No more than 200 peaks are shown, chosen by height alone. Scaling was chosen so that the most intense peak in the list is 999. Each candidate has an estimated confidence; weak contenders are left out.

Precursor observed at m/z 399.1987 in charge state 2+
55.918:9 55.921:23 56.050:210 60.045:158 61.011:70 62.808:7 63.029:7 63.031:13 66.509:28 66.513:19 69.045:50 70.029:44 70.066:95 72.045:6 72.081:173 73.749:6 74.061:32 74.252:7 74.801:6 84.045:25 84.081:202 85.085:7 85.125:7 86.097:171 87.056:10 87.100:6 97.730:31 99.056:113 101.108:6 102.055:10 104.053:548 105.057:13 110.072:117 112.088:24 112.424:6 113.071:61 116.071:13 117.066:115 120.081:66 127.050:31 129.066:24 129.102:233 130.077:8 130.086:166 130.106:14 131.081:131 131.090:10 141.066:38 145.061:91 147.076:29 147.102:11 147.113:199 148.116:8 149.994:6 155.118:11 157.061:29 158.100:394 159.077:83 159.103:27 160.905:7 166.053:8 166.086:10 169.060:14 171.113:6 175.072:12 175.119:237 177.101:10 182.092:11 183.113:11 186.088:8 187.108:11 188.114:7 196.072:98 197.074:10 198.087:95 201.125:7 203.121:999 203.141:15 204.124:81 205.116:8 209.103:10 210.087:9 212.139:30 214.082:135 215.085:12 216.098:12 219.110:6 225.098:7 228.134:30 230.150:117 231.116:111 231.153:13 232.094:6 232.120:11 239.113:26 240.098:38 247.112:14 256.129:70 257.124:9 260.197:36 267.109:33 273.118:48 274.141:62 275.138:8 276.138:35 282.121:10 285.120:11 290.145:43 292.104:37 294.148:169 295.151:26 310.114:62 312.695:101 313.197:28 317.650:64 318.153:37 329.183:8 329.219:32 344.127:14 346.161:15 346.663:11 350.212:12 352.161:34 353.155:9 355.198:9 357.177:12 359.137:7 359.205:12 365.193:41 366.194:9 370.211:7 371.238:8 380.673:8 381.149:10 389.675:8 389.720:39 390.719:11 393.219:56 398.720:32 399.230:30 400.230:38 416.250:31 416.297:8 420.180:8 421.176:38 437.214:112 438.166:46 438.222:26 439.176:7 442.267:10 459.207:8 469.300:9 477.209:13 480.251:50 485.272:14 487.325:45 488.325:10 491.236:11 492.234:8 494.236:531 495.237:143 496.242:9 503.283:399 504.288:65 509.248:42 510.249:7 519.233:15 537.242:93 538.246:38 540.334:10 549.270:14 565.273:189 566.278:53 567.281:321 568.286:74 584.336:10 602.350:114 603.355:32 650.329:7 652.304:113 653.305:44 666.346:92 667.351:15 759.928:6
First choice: MVSSVM(+15.99)K, probability 0.99
Elemental formula: C32H60N8O11S2 | Monoisotopic mass: 796.3823 Da | Cleavages seen: 6 of 6 | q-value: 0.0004
Assignments: 203.12 [a2], 104.05 [imm M], 503.28 [y5-CH4SO], 567.28 [y5], 129.10 [y1-H2O], 84.08 [imm K-NH3], 147.11 [y1], 72.08 [imm V], 294.15 [y2], 130.09 [y1-NH3], 60.05 [imm S], 230.15 [y2-CH4SO], 602.35 [y6-CH4SO], 231.12 [b2], 666.35 [y6], 204.12 [a2 iso1], 568.29 [y5 iso1], 256.13 [internal VSS-H2O], 504.29 [y5-CH4SO iso1], 274.14 [internal VSS], 393.22 [y3], 480.25 [y4], 421.18 [internal SSVM(+15.99)], 276.14 [y2-H2O], 329.22 [y3-CH4SO], 603.36 [y6-CH4SO iso1], 416.25 [y4-CH4SO], 295.15 [y2 iso1], 667.35 [y6 iso1], 549.27 [y5-H2O], 130.11 [y1-H2O iso1], 231.15 [y2-CH4SO iso1], 105.06 [imm M iso1], 232.12 [b2 iso1], 131.09 [y1-NH3 iso1], 148.12 [y1 iso1], 275.14 [y5-H2O 2+], 85.09 [imm K-NH3 iso1], 101.11 [imm K]
Apparently also in the isolation window: GDHAGVLK, charge 2, m/z 398.72; its peaks: 260.20 [y2], 310.11 [b3], 381.15 [b4], 487.33 [y5], 537.24 [b6], 650.33 [b7]

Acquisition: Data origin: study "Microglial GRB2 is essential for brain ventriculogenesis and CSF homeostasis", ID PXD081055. Taxon: Mus musculus. Sample conditions: material: whole brain; genotype: wild type (Grb2 fl/fl control). The digesting enzyme was trypsin. Which instrument and fragmentation? Q Exactive Plus and HCD.